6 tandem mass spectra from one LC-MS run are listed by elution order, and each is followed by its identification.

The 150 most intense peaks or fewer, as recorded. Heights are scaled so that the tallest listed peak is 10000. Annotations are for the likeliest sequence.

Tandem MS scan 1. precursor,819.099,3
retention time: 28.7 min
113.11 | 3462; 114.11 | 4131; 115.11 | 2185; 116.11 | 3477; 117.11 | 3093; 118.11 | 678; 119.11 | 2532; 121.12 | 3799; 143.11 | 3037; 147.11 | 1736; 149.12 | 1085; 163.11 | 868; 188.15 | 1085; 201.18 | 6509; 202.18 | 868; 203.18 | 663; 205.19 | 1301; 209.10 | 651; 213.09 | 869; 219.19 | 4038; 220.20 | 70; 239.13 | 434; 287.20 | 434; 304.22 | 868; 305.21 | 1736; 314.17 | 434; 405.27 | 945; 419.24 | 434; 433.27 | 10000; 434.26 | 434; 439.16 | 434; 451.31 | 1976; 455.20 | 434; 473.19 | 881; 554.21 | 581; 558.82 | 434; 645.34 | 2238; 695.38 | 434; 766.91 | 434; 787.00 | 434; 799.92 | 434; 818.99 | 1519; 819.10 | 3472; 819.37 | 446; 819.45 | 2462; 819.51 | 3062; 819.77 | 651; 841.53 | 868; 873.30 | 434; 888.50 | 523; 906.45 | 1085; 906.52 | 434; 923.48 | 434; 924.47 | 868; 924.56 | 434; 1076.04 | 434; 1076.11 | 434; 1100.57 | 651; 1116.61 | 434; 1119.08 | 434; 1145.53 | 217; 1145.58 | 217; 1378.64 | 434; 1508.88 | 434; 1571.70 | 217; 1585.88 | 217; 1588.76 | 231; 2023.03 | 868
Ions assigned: y1 (451.31), y3 (695.38), y5 (923.48), y8²⁺ (799.92), y12 (2023.03), b1 (433.27), b3 (645.34), b8²⁺ (766.91), y5-NH3 (906.45), a1 (405.27), int. PDPDE (554.21), whole tag (305.21), reporter ion (113.11), reporter ion (114.11), reporter ion (115.11), reporter ion (116.11), reporter ion (117.11), reporter ion (118.11), reporter ion (119.11), reporter ion (121.12)
Ranked matches: {"[+304.2054]-QPDPDENK[+304.2054]PMEDK[+304.2054]": "high, 95%"}
Elemental formula: C84[13C]21H171N26[15N]3O35S
Species: Homo sapiens
Precursor neutral mass: 2454.275 Da

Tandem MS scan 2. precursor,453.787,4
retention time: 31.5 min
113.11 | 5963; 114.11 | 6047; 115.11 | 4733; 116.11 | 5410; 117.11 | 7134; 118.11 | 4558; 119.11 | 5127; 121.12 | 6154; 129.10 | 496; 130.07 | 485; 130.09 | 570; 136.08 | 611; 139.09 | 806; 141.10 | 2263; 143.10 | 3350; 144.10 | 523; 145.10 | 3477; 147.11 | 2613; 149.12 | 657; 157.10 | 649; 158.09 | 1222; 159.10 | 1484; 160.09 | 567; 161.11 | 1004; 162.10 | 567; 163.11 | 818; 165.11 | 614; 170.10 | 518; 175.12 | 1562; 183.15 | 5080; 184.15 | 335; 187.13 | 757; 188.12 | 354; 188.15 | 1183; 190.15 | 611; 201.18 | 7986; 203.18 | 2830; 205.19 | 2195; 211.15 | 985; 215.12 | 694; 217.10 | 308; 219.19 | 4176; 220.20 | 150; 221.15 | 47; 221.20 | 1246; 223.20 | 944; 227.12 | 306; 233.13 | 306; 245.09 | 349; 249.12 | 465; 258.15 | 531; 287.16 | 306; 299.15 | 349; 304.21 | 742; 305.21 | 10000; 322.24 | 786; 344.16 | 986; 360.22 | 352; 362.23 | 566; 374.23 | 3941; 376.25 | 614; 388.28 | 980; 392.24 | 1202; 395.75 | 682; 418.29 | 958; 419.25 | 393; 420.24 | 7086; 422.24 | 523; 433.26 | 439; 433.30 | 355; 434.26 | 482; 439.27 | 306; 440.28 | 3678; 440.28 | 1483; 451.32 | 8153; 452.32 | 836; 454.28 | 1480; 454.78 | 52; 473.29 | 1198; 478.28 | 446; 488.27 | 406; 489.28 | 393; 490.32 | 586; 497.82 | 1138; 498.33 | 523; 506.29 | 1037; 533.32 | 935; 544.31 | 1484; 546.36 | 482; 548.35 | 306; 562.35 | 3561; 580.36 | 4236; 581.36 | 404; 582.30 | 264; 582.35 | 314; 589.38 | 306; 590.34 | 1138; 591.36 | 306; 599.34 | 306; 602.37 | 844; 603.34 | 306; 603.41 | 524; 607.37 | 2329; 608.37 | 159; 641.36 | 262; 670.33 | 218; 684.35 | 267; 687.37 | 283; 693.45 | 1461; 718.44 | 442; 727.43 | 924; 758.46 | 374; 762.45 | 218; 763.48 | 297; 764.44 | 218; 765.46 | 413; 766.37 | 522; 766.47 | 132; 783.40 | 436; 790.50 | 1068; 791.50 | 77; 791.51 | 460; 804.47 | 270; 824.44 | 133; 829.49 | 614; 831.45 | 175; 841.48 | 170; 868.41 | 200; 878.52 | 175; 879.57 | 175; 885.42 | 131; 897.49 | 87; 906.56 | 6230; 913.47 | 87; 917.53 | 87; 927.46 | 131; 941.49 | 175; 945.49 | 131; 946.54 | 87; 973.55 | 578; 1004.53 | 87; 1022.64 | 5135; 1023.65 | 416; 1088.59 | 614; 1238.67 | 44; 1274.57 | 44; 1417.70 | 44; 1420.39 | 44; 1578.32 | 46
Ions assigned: y1 (451.32), y2 (580.36), y3 (693.45), y4 (790.50), y4²⁺ (395.75), b1 (420.24), b2 (533.32), b3 (590.34), b4 (1022.64), a1 (392.24), a3 (562.35), prec²⁺ (906.56), int. IGK[+304.2054] (603.41), whole tag (305.21), reporter ion (113.11), reporter ion (114.11), reporter ion (115.11), reporter ion (116.11), reporter ion (117.11), reporter ion (118.11), reporter ion (119.11), reporter ion (121.12), y1 isotope (452.32), y2 isotope (581.36), y4 isotope (791.50), y4 isotope (791.51), b4 isotope (1023.65)
Ranked matches: {"[+304.2054]-DIGK[+304.2054]PIEK[+304.2054]": "very high, 99%"}
Elemental formula: C61[13C]21H142N19[15N]3O22
Species: Homo sapiens
Precursor neutral mass: 1811.119 Da

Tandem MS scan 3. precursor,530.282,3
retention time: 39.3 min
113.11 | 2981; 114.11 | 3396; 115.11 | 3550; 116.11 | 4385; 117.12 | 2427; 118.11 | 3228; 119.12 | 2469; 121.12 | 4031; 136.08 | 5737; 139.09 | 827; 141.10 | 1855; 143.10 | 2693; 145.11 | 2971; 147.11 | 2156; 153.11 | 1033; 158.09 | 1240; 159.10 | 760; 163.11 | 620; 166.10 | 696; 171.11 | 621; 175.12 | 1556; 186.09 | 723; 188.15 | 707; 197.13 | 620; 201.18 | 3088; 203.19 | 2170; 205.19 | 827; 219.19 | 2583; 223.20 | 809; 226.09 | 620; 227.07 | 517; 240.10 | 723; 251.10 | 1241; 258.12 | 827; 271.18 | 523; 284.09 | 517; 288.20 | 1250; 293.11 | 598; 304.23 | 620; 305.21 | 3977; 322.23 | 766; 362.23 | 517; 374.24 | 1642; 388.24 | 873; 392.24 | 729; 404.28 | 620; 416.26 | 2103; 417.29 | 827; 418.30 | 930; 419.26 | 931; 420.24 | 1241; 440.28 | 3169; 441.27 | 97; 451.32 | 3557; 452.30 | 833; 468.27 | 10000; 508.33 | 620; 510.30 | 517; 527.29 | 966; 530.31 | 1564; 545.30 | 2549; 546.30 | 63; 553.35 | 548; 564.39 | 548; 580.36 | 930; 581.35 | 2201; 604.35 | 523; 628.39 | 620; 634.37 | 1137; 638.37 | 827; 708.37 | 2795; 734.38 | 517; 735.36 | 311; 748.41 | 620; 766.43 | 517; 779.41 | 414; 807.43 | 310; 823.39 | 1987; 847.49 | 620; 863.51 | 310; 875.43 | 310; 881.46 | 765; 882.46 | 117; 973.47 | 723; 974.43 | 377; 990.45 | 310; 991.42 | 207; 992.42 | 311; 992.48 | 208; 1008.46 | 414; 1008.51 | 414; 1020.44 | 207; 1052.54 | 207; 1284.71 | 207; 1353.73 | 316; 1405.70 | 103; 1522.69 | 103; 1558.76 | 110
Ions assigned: y1 (175.12), y2 (288.20), y3 (416.26), y4 (545.30), y5 (708.37), y6 (823.39), y8 (1008.46), b1 (468.27), b2 (581.35), b3 (638.37), b4 (766.43), b5 (881.46), y1-NH3 (158.09), y2-NH3 (271.18), y4-H2O (527.29), y8-H2O (990.45), b4-H2O (748.41), a1 (440.28), a2 (553.35), imm(Y) (136.08), whole tag (305.21), reporter ion (113.11), reporter ion (114.11), reporter ion (115.11), reporter ion (116.11), reporter ion (117.12), reporter ion (118.11), reporter ion (119.12), reporter ion (121.12), y4 isotope (546.30), b5 isotope (882.46)
Ranked matches: {"[+304.2054]-YLGQDYEQLR": "very high, 99%"}
Elemental formula: C64[13C]7H109N18[15N]O22
Species: Homo sapiens
Precursor neutral mass: 1587.824 Da

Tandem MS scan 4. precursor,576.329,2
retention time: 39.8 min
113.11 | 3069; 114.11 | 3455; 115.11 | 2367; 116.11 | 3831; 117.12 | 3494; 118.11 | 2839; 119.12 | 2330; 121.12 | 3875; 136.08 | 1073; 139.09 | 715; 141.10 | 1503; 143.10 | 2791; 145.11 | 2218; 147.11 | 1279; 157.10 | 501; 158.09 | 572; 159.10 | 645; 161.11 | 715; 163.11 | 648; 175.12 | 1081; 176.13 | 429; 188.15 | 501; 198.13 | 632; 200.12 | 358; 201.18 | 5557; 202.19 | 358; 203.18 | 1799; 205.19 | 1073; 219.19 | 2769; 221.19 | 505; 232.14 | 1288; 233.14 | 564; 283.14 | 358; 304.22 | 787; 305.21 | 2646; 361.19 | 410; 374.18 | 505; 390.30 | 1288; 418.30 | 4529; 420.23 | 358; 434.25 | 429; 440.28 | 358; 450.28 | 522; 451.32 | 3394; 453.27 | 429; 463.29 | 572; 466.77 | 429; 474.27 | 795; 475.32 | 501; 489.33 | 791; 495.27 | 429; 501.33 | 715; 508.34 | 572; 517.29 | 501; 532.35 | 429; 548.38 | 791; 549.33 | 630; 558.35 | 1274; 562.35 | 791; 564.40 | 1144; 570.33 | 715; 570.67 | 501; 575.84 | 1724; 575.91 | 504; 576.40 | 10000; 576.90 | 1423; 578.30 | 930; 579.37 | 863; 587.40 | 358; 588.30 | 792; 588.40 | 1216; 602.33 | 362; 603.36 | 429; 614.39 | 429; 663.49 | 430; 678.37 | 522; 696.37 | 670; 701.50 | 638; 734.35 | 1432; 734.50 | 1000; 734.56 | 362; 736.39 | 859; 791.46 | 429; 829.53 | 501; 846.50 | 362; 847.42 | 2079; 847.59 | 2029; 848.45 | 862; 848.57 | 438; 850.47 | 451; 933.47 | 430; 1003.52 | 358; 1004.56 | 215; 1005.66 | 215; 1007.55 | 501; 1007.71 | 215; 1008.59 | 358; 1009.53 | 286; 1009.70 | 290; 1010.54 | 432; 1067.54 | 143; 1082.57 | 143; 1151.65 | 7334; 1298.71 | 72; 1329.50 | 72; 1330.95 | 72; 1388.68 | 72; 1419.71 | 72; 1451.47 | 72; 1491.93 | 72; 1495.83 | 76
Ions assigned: y1 (175.12), y2 (232.14), y3 (361.19), y4 (474.27), y6 (734.35), b1 (418.30), b2 (549.33), b3 (678.37), b4 (791.46), y1-NH3 (158.09), a1 (390.30), whole tag (305.21), reporter ion (113.11), reporter ion (114.11), reporter ion (115.11), reporter ion (116.11), reporter ion (117.12), reporter ion (118.11), reporter ion (119.12), reporter ion (121.12)
Ranked matches: {"[+304.2054]-IMELEGR": "high, 90%"}
Elemental formula: C42[13C]7H86N13[15N]O15S
Species: Homo sapiens
Precursor neutral mass: 1150.643 Da

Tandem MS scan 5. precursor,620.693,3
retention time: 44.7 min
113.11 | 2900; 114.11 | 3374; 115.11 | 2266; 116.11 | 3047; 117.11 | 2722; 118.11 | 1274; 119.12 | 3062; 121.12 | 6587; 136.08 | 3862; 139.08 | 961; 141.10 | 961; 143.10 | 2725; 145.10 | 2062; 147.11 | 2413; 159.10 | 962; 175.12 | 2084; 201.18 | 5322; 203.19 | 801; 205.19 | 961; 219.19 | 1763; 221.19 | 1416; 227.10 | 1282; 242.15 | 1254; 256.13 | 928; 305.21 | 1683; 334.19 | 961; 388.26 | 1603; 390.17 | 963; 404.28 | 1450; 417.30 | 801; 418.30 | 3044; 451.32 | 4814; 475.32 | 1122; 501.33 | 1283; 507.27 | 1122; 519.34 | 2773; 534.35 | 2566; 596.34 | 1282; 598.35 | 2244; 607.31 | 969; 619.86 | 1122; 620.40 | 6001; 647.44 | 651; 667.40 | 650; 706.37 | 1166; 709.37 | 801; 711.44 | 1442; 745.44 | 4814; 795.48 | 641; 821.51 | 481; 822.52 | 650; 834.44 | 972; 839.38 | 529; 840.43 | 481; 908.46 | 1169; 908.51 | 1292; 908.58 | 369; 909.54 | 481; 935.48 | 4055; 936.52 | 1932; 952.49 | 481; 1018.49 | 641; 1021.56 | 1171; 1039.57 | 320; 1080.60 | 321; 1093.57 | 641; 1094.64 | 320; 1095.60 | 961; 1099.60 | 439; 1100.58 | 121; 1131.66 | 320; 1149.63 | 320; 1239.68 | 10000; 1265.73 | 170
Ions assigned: y1 (451.32), y2 (598.35), y3 (711.44), b1 (418.30), b2 (519.34), b4 (745.44), b5 (908.51), b7 (1149.63), y3-CH4SO (647.44), b2-H2O (501.33), int. PEY (390.17), imm(Y) (136.08), whole tag (305.21), reporter ion (113.11), reporter ion (114.11), reporter ion (115.11), reporter ion (116.11), reporter ion (117.11), reporter ion (118.11), reporter ion (119.12), reporter ion (121.12)
Ranked matches: {"[+304.2054]-LTPEYLQLM[+15.9949]K[+304.2054]": "very high, 99%"}
Elemental formula: C71[13C]14H142N18[15N]2O23S
Species: Homo sapiens
Precursor neutral mass: 1859.057 Da

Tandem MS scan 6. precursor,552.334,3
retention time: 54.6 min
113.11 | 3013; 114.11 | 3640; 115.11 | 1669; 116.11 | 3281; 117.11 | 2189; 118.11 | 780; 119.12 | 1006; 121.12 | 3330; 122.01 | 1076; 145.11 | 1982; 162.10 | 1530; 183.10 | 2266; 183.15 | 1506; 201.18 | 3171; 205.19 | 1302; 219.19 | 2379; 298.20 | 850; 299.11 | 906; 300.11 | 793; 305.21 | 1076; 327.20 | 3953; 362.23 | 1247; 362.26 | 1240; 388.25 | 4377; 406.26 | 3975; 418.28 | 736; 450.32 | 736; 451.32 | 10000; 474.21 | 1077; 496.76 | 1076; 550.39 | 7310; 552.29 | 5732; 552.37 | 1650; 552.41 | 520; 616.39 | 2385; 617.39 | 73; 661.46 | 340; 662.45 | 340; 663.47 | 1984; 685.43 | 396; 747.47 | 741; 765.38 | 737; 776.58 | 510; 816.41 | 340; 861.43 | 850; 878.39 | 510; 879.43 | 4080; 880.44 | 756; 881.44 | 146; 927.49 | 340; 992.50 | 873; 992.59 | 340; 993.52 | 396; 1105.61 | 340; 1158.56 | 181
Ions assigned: y1 (451.32), y2 (550.39), y3 (663.47), b1 (406.26), b3 (616.39), b4 (765.38), b5 (879.43), b6 (992.50), b7 (1105.61), b5-H2O (861.43), reporter ion (113.11), reporter ion (114.11), reporter ion (115.11), reporter ion (116.11), reporter ion (117.11), reporter ion (118.11), reporter ion (119.12), reporter ion (121.12), b3 isotope (617.39)
Ranked matches: {"[+304.2054]-TPLC[+45.9877]NLLVK[+304.2054]": "very high, 99%"}
Elemental formula: C60[13C]14H131N17[15N]2O18S2
Species: Homo sapiens
Precursor neutral mass: 1653.980 Da

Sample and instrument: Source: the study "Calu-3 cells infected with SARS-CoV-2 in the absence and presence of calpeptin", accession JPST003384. Sample: Homo sapiens. Sample details: strain: Calu-3; material: cells. Enzyme: trypsin. These spectra were measured on TripleTOF 5600.